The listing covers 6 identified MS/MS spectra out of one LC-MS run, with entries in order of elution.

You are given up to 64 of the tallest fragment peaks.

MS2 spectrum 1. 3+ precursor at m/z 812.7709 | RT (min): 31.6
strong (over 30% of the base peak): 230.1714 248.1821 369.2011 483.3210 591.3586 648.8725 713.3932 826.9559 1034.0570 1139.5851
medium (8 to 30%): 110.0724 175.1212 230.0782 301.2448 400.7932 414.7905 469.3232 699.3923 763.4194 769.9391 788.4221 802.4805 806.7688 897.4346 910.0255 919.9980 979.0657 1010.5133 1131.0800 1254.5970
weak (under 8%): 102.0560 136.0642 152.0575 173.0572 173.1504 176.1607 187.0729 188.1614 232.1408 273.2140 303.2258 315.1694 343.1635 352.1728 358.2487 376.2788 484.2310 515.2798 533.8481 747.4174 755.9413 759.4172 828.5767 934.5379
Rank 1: (+229.16)-QK(+229.16)LHTDDELNWLDHGR selected as M+1
Reliability: 99%
Not ruled out: none found
Source protein: Talin-1 (TLN1, Q9Y490) | Species: Homo sapiens
Matched peaks:
369.2011: y3
648.8725: b7++
1034.0570: b13++
230.1714: cleaved tag
591.3586: b6++
826.9559: b10++
713.3932: b8++
483.3210: b4++
806.7688: prec-NH3+++
1131.0800: b15++
175.1212: y1
414.7905: b3++
769.9391: b9++
919.9980: b11++
110.0724: Imm-H
1254.5970: y10
897.4346: y7
1010.5133: y8
533.8481: b5++
358.2487: b2++
352.1728: y3-NH3
484.2310: y4
828.5767: b3
102.0560: Imm-E
232.1408: y2

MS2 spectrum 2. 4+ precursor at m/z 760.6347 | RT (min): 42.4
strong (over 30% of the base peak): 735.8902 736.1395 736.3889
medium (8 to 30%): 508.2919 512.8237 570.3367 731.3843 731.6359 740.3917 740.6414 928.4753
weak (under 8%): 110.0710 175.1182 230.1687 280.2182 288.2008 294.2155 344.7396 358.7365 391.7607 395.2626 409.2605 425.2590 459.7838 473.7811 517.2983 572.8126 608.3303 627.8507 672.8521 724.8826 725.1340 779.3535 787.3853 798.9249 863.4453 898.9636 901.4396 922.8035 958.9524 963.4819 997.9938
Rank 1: (+229.16)-K(+229.16)ETES(+79.97)EAEDNLDDLEK(+229.16)HLR selected as M+1
Reliability: 99%
Not ruled out: none found
Source protein: Serine/arginine repetitive matrix protein 1 (SRRM1, Q8IYB3) | Species: Homo sapiens
Matched peaks:
736.1395: prec-H3PO4++++ 13C
736.3889: prec-H3PO4++++ 13C2
735.8902: prec-H3PO4++++
512.8237: y6++
570.3367: y7++
508.2919: b5-H3PO4++
958.9524: b13-H3PO4++
473.7811: b4++
901.4396: b12-H3PO4++
572.8126: b6-H3PO4++
175.1182: y1
391.7607: y4++
898.9636: y13++
358.7365: b2++
787.3853: b10-H3PO4++
230.1687: cleaved tag
798.9249: y11++
963.4819: y14++
997.9938: y15-H3PO4++
672.8521: b8-H3PO4++
608.3303: b7-H3PO4++
863.4453: y12++
779.3535: b9++
409.2605: b3++
425.2590: y3
627.8507: y8++
110.0710: Imm-H
294.2155: b1++
288.2008: y2

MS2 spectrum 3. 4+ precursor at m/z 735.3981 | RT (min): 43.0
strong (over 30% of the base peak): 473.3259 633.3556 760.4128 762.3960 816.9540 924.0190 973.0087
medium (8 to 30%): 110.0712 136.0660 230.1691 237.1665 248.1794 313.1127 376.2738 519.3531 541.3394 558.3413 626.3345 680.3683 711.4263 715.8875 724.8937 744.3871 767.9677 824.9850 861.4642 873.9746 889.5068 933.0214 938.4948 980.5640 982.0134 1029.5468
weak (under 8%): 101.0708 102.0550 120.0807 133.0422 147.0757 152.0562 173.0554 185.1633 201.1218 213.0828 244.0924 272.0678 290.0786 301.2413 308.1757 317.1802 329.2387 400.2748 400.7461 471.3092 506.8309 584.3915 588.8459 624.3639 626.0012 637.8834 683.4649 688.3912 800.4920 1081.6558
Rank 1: [+229.1629]-VAASPK[+229.1629]S[+79.9663]PTAALNESLVEC[+58.0055]PK[+229.1629] selected as M+1
Reliability: 90%
Not ruled out: none found
Source protein: Centrosomal protein of 55 kDa (CEP55, Q53EZ4) | Species: Homo sapiens
Matched peaks:
473.3259: y2
973.0087: b15-H2O++
760.4128: b11++
816.9540: b12++
376.2738: y1
541.3394: b7-H3PO4++
711.4263: b11-H3PO4++
230.1691: cleaved tag
933.0214: b15-H3PO4++
767.9677: b12-H3PO4++
724.8937: b10++
873.9746: b13++
680.3683: b9-H2O++
237.1665: y2++
938.4948: b14++
1029.5468: b16-H2O++
715.8875: b10-H2O++
558.3413: b4
889.5068: b14-H3PO4++
982.0134: b15++
824.9850: b13-H3PO4++
244.0924: internal-NE
102.0550: Imm-E
471.3092: b3
506.8309: b6++
329.2387: b1
201.1218: internal-SL
400.2748: b2
301.2413: a1

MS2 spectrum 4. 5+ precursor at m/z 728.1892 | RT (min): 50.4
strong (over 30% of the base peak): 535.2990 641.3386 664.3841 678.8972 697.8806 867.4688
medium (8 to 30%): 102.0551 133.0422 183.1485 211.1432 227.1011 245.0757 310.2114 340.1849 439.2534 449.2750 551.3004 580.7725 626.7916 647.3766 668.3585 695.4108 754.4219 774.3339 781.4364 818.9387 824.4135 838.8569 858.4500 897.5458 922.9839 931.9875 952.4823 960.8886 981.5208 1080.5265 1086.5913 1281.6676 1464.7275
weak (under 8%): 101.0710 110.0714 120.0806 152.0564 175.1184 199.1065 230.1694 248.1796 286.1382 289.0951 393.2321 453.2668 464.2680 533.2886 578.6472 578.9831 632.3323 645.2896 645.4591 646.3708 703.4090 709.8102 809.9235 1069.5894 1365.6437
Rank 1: [+229.1629]-YASIC[+58.0055]QQNGIVPIVEPEILPDGDHDLK[+229.1629]R selected as M+1
Reliability: 85%
Not ruled out: none found
Matched peaks:
641.3386: y9++
867.4688: y13++
664.3841: b4
535.2990: y7++
697.8806: y10++
449.2750: y5++
754.4219: y11++
551.3004: b3
227.1011: internal-EP
183.1485: internal-PI-CO
1086.5913: y17++
211.1432: internal-PI
340.1849: internal-PEI
1281.6676: y9
439.2534: internal-PIVE
310.2114: internal-IVP
981.5208: y15++
102.0551: Imm-E
922.9839: y14-H2O++
931.9875: y14++
818.9387: y12++
647.3766: b4-H2O 13C
897.5458: y5
1464.7275: b11
199.1065: internal-EP-CO
1069.5894: y7
230.1694: cleaved tag
632.3323: y9-H2O++
578.9831: y13+++ 13C
393.2321: b1
101.0710: Imm-Q
175.1184: y1
464.2680: b2
646.3708: b4-H2O
110.0714: Imm-H
578.6472: y13+++
453.2668: internal-PEIL
645.4591: y3
533.2886: b3-H2O

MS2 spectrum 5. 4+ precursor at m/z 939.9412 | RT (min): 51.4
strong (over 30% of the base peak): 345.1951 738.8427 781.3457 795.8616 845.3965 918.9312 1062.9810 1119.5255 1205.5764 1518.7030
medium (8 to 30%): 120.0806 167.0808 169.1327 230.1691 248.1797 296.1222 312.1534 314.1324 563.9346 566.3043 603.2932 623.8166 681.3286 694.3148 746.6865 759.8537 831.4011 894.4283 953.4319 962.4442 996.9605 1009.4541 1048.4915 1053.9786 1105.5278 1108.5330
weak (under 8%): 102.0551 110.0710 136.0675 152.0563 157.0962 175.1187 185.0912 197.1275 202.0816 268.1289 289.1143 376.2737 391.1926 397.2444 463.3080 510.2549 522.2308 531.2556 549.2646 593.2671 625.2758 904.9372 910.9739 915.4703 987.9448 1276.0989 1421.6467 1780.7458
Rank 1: (+229.16)-N(+0.98)GEENK(+229.16)DDDNVFSSNLPSEPVDISTAMSER selected as M+1
Reliability: 90%
Not ruled out: none found
Source protein: Protein SON (SON, P18583) | Species: Homo sapiens
Matched peaks:
1062.9810: b15++
845.3965: b11++
1205.5764: y11
795.8616: b10++
1119.5255: b16++
918.9312: b12++
1518.7030: y14
345.1951: b1
738.8427: b9++
781.3457: y7
1009.4541: y9
894.4283: y8
1053.9786: b15-H2O++
120.0806: Imm-F
996.9605: b14-H2O++
230.1691: cleaved tag
759.8537: y14++
681.3286: b8++
296.1222: internal-PSE-H2O
962.4442: b13++
623.8166: b7++
566.3043: b6++
314.1324: internal-PSE
169.1327: internal-PV-CO
603.2932: y11++
167.0808: internal-PS-H2O
312.1534: internal-PVD
1108.5330: y10
694.3148: y6
1276.0989: b19++
185.0912: internal-PS
593.2671: y5
1421.6467: y13
102.0551: Imm-E
175.1187: y1
522.2308: y4
625.2758: internal-PSEPVD
197.1275: internal-PV
391.1926: y3
531.2556: b3
157.0962: internal-PS-CO
289.1143: internal-SSN
510.2549: internal-PSEPV
202.0816: internal-SN

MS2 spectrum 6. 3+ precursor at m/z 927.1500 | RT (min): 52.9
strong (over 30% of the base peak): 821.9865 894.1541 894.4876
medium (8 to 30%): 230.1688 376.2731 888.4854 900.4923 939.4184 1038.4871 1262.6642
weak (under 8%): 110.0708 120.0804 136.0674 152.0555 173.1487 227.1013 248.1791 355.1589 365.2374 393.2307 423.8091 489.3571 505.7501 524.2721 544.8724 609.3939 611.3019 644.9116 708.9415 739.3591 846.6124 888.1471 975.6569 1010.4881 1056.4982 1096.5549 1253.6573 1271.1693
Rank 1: (+229.16)-YMSQMS(+79.97)VPEQAELEK(+229.16)LK(+229.16) selected as M+1
Reliability: 99%
Not ruled out: none found
Source protein: Pericentriolar material 1 protein (PCM1, Q15154) | Species: Homo sapiens
Matched peaks:
894.4876: prec-H3PO4+++ 13C
894.1541: prec-H3PO4+++
821.9865: y10++
1038.4871: b7-H3PO4
230.1688: cleaved tag
939.4184: b6-H3PO4
376.2731: y1
393.2307: b1
739.3591: b4
524.2721: b2
544.8724: y5++
423.8091: y3++
708.9415: y8++
489.3571: y2
1096.5549: b15-H3PO4++
355.1589: internal-PEQ
644.9116: y7++
846.6124: y3
611.3019: b3
609.3939: y6++
975.6569: y4
227.1013: internal-PE
365.2374: a1

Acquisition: The biological source of the sample is Homo sapiens. The study compares two structurally related multi-kinase inhibitors, foretinib and cabozantinib, in lung cancer cells to explain their different anticancer activity. This dataset holds IMAC phosphoproteomics of H1155 cells treated with either drug or DMSO in duplicate, with all six samples combined in one TMT 6-plex pool and split into fractions. H1155 cells treated 3 h with 1 µM drug or DMSO; TMT 6-plex labelling, basic pH reversed-phase fractionation into 12 fractions, IMAC phosphopeptide enrichment; nano C18 LC, 120 min gradient, Q Exactive Plus data-dependent MS/MS. Recorded for this sample: strain: NCI-H1155; material: cells; health: lung cancer cell line; dose: 1 µM; time: 3 h; extract: IMAC phosphopeptide enrichment; tmt channels: DMSO vehicle, foretinib, cabozantinib (duplicates each). The peptides come from proteins digested with trypsin.